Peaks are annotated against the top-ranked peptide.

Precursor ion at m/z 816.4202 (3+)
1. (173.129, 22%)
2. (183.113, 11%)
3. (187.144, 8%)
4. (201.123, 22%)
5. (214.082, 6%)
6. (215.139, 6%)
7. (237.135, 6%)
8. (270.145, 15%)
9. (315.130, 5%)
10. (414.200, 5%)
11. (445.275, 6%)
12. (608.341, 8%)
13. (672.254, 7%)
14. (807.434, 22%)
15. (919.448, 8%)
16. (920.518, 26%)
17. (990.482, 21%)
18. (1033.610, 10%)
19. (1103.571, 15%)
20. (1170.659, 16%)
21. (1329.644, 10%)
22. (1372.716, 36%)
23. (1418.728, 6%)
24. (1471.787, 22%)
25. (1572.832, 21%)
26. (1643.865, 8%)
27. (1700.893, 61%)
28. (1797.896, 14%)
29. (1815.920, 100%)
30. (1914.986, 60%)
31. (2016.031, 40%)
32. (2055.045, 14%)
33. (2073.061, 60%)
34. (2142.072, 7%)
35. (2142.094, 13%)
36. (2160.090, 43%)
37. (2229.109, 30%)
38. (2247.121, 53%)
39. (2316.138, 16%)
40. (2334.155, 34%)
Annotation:
y4+ 445.275
y5+ 608.341
y7+ 807.434
y8+ 920.518
y9+ 1033.610
y10+ 1170.659
y12+ 1372.716
y13+ 1471.787
y14+ 1572.832
y15+ 1643.865
y16+ 1700.893
y17+ 1815.920
y18+ 1914.986
y19+ 2016.031
y20+ 2073.061
y21+ 2160.090
y22+ 2247.121
y23+ 2334.155
b2+ 201.123
y17-H2O+ 1797.896
y20-H2O+ 2055.045
y21-H2O+ 2142.072
y22-H2O+ 2229.109
y23-H2O+ 2316.138
b2-H2O+ 183.113
b3-H2O+ 270.145
b5-H2O+ 414.200
a2+ 173.129
Possible identities: {"LSSSGTVDGATVSDHLLAQYNAIK": "99%"}
Calculated mass: 2446.2340 Da; Share of listed intensity explained: 88%; Bonds covered: 18 of 23; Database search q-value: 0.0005; From protein: COP9 signalosome complex subunit 6 (NEMVEDRAFT_v1g122914, A7SLN0); Location: 194-217; Stretches of unproven order: S13-D14, A18-Q19, N21-K24

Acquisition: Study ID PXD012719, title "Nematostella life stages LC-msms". The sample was prepared from Nematostella vectensis. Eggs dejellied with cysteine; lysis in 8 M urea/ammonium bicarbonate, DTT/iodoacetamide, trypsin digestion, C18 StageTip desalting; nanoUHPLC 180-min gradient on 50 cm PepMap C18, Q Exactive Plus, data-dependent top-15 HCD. Proteolysis was carried out with trypsin. These are deconvoluted peaks, so an ion of higher charge, the precursor included, can appear at its 1+ m/z.